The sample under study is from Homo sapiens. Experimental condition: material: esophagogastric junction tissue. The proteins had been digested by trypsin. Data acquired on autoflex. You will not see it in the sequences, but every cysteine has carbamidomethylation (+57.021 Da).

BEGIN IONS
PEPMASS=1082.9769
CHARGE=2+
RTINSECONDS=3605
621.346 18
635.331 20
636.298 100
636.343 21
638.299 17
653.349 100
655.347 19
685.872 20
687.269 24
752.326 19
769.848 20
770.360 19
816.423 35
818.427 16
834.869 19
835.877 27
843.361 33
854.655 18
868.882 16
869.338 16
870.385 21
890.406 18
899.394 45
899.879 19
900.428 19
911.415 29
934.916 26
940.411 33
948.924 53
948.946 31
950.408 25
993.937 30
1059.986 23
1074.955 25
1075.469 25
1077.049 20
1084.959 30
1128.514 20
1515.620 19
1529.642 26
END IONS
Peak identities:
636.298 y6
911.415 y16++
653.349 b6
816.423 b7
1529.642 b13
899.394 b16++
948.924 b17++
635.331 b6-H2O
940.411 b17-NH3++
ID: EVDPLVYNMSHEDPGNVSY (70%)
Neutral mass: 2163.939 Da